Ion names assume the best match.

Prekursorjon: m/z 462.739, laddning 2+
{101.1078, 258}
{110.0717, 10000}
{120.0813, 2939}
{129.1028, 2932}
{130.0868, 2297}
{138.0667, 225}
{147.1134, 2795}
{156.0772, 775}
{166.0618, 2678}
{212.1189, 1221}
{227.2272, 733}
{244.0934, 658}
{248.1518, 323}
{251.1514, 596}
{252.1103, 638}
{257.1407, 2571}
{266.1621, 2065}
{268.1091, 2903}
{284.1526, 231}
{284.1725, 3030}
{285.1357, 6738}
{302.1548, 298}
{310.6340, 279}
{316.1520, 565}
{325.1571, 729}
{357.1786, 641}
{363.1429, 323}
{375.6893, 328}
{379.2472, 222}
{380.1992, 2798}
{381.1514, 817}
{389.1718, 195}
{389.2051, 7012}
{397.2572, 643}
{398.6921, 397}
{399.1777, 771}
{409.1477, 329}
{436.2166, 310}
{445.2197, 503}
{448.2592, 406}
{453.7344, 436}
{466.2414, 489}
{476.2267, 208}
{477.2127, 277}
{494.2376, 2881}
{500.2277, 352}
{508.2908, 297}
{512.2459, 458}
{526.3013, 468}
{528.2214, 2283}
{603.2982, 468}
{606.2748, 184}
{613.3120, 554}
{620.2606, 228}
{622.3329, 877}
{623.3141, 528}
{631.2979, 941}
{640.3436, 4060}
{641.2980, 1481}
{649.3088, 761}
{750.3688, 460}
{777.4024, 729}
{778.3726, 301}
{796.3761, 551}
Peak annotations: immonium K at 101.1078, immonium H at 110.0717, immonium F at 120.0813, y1-H2O at 129.1028, y1-NH3 at 130.0868, y1 at 147.1134, internal-NE at 244.0934, internal-IH at 251.1514, internal-HN at 252.1103, a2 at 257.1407, y2-H2O at 266.1621, y2 at 284.1725, b2 at 285.1357, internal-NEI at 357.1786, internal-HNE-H2O at 363.1429, y3-H2O at 379.2472, y6-H2O^2+ at 380.1992, internal-HNE at 381.1514, y6^2+ at 389.2051, y3 at 397.2572, b3 at 399.1777, p-H2O^2+ at 453.7344, internal-HNEI at 494.2376, a4 at 500.2277, y4-H2O at 508.2908, y4 at 526.3013, b4 at 528.2214, y5-H2O at 622.3329, y5-NH3 at 623.3141, y5 at 640.3436, a6 at 750.3688, y6 at 777.4024, b6 at 778.3726
Candidate: FHNEIHK 99%
Mods: none; Formula: C42H61N13O11; Matched intensity: 76%; Precursor neutral mass: 923.463 Da

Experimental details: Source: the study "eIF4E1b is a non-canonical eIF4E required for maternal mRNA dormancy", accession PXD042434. Derived from Danio rerio. Proteins were digested with trypsin. The peptide ions were fragmented by HCD.